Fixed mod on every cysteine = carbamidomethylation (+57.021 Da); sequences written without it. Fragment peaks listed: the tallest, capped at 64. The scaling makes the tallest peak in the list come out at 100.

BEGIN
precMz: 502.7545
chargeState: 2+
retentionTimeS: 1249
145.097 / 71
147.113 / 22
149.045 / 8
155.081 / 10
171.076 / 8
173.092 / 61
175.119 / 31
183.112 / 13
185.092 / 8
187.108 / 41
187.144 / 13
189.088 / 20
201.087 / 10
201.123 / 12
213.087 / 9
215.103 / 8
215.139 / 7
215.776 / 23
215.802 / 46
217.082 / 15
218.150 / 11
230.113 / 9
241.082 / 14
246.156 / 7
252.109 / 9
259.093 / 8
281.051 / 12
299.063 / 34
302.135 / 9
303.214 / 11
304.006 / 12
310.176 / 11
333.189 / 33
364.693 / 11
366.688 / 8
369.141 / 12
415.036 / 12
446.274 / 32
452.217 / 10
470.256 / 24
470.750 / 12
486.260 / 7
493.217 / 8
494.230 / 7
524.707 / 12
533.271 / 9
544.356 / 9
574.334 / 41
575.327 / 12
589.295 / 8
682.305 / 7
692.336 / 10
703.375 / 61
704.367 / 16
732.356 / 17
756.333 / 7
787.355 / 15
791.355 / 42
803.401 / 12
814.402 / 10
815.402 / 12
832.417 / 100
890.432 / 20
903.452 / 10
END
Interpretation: TAEEQLSAR, probability 99%
Matched intensity: 45%; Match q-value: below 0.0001; Protein: HAUS augmin-like complex subunit 1 (HAUS1, Q2TBK4); Protein's organism: Bos taurus; Neutral mass: 1003.494 Da
Interpreted peaks: 175.119 -> y1; 246.156 -> y2; 333.189 -> y3; 446.274 -> y4; 574.334 -> y5; 703.375 -> y6; 832.417 -> y7; 903.452 -> y8; 173.092 -> b2; 302.135 -> b3; 814.402 -> y7-18; 155.081 -> b2-18; 145.097 -> a2; 183.112 -> int LS-18; 201.087 -> int AE; 201.123 -> int LS; 241.082 -> int EE-18; 259.093 -> int EE

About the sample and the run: Origin (species): Bos taurus. Recorded for this sample: material: testes parenchyma. Proteolysis: trypsin. Tandem mass spectra were obtained on Q Exactive by means of HCD fragmentation.